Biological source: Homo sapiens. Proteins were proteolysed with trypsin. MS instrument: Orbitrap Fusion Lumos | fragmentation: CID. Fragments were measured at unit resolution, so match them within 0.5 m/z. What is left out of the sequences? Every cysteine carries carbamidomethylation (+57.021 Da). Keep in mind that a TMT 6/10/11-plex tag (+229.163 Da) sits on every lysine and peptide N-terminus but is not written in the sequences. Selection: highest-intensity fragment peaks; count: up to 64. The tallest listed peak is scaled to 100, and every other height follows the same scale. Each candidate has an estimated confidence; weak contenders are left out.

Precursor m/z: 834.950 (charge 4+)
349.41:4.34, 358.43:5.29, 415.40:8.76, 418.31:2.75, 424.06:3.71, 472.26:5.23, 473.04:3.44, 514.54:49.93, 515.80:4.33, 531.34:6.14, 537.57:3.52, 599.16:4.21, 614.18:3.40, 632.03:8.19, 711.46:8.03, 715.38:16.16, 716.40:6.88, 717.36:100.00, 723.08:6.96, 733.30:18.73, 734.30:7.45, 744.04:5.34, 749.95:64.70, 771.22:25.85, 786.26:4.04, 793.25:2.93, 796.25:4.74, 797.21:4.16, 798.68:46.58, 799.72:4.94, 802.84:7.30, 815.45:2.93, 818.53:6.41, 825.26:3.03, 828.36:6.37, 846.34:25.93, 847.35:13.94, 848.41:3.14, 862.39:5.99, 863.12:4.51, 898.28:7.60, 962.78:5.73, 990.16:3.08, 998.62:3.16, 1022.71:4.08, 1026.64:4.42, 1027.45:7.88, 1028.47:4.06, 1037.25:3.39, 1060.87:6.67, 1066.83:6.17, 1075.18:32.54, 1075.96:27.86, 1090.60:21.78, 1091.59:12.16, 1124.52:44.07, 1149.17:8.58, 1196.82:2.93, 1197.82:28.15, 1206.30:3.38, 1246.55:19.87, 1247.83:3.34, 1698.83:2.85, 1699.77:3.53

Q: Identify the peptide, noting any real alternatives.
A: STLTTLPFPGAEANS[Phospho]PGKAEAEKPR (very high)

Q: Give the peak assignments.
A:
415.40: y5++
771.22: y10++
717.36: y16+++
1124.52: y17++
1197.82: y18++
1246.55: y19++
418.31: b2
531.34: b3
733.30: b5
846.34: b6
1090.60: b8
815.45: b14++
862.39: y12-H3PO4++
1026.64: y16-H3PO4++
711.46: y16-H2O+++
614.18: b4-H2O
715.38: b5-H2O
828.36: b6-H2O
1698.83: b15-H3PO4
632.03: b4 or y13+++
798.68: y18+++ or y19-H3PO4+++
1075.18: y17-H3PO4++ or y16++
716.40: b5-H2O M+1
734.30: b5 M+1
847.35: b6 M+1
1091.59: b8 M+1
1699.77: b15-H3PO4 M+1

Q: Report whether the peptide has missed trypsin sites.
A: 1 (after K18).